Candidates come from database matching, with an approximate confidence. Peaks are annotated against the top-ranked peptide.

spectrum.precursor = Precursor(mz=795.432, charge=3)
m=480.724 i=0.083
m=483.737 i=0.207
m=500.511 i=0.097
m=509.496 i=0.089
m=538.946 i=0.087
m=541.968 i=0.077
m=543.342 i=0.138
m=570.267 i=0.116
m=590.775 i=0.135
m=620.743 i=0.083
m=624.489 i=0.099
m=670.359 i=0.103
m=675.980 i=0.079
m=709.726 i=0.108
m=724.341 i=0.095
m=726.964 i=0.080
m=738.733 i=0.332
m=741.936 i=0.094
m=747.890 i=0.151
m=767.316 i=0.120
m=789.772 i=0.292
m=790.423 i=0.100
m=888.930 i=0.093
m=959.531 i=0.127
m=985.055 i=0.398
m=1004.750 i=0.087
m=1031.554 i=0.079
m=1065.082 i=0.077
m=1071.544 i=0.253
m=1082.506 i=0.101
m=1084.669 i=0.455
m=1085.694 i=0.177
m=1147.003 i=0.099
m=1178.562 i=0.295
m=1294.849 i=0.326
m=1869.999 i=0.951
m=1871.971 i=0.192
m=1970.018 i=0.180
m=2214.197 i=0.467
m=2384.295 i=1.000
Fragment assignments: y(19) (1869.999), y(23) (2214.197), y(11) (1084.669), y(20)(2+) (985.055), y(23)(3+) (738.733), y(15)(2+) (741.936), b(22)-H2O(2+) (1031.554)
Plausible peptides:
1. AVSGTVSDNAGMPLPGVSVLVKGTK - tentative, 60%
Neutral mass: 2383.274 Da

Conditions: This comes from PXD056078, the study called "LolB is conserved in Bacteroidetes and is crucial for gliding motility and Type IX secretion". Taxonomy: Flavobacterium johnsoniae. The protease used was trypsin. Note that the instrument was timsTOF Pro.